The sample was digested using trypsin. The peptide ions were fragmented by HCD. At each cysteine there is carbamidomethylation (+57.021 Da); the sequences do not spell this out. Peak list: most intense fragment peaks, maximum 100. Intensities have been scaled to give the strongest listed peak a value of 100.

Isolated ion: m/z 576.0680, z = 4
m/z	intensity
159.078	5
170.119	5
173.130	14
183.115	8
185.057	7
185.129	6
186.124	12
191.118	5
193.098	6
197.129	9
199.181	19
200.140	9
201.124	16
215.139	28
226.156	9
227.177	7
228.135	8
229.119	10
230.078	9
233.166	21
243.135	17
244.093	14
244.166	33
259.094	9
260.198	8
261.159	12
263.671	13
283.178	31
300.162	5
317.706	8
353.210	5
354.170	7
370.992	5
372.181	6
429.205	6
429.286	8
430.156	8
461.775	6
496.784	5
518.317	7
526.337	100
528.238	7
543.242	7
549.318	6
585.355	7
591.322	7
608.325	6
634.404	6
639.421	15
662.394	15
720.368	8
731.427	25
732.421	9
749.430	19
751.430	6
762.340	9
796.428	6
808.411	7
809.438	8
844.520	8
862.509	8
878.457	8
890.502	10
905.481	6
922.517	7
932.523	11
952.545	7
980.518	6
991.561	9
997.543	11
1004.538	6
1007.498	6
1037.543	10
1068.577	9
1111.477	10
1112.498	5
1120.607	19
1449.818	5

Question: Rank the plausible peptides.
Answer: ILQHGLSIEELADNELPGKPK
Chance of being right: 0.99
Close rivals: -

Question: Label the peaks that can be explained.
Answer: {"173.130": "internal LS-CO", "183.115": "internal LS-H2O", "185.129": "internal LA", "186.124": "internal GK", "199.181": "a2", "201.124": "internal LS", "215.139": "internal IE-CO", "226.156": "y2-H2O", "227.177": "b2", "230.078": "internal DN", "243.135": "internal IE", "244.093": "internal NE", "244.166": "y2", "259.094": "internal EE", "263.671": "y5^2", "283.178": "internal PGK", "429.286": "y4", "430.156": "internal ADNE", "526.337": "y5", "549.318": "b5", "591.322": "y11^2", "634.404": "a6", "639.421": "y6", "662.394": "b6", "720.368": "y13^2", "731.427": "b7-H2O", "749.430": "b7", "751.430": "y7-NH3", "844.520": "b8-H2O", "862.509": "b8", "905.481": "y17^2", "980.518": "y9-NH3", "991.561": "b9", "997.543": "y9", "1068.577": "y10", "1120.607": "b10"}

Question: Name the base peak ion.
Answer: For m/z 526.337, the assignment is y5: the last 5 residues (PGKPK), charge 1+.

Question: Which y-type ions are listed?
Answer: y2, y4, y5, y6, y9, y10, y11, y13 and y17.

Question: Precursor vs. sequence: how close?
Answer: The mass error is +2.3 ppm, as the calculated m/z is 576.0667.

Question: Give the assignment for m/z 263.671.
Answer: The ion y5^2 gives the peak at m/z 263.671; it corresponds to the last 5 residues (PGKPK), charge 2+.